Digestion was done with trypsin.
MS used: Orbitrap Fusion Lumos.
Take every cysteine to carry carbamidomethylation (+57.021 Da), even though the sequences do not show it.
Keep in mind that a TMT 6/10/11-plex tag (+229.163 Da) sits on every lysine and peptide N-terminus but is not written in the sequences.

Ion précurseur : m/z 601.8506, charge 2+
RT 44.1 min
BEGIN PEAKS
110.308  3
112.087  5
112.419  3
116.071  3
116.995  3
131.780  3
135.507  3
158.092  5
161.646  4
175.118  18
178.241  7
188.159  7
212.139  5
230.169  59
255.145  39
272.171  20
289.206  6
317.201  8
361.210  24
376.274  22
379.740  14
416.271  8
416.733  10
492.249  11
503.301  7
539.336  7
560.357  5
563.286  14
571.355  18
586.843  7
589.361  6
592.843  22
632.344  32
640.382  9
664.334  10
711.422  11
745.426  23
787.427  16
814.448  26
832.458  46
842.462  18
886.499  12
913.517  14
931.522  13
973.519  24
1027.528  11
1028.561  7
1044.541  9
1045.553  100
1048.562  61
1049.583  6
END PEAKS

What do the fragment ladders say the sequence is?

Precursor m/z 601.8506 at 2+ works out to 1201.687 Da neutral mass.

Starting from water plus a proton (19.018), the y series reads from the C-terminus:
y1 175.118: +156.100 = R
y2 272.171: +97.053 = P
y? 571.355: +299.184 = a gap that this step does not resolve
y? 787.427: +216.072 = tentatively D + T, or E + S, order unknown
y? 886.499: +99.072 = V
How far from the last y ion to MH+? 316.19 = S with the terminal +229.16

b ladder from the N-terminus, baseline proton = 1.007:
b1 317.201: +316.194 = S with the terminal +229.16
b2 416.271: +99.070 = V
b3 503.301: +87.030 = S
b4 632.344: +129.043 = E
b5 745.426: +113.082 = L/I
b6 832.458: +87.032 = S
b7 931.522: +99.064 = V
Mass difference, last b ion to MH+ minus H2O: 253.16 = tentatively P + R, order unknown

Peptide matched to the spectrum: SVSELSVPR, computed mass 1201.687 Da. Telling L from I takes more than these masses.

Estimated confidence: 99%
What each peak is: 112.087 immonium R-NH3, 158.092 y1-NH3, 175.118 y1, 230.169 whole tag, 255.145 y2-NH3, 272.171 y2, 289.206 a1, 317.201 b1, 416.271 b2, 503.301 b3, 571.355 y5, 592.843 prec-H2O++, 632.344 b4, 745.426 b5, 787.427 y7, 814.448 b6-H2O, 832.458 b6, 886.499 y8, 913.517 b7-H2O, 931.522 b7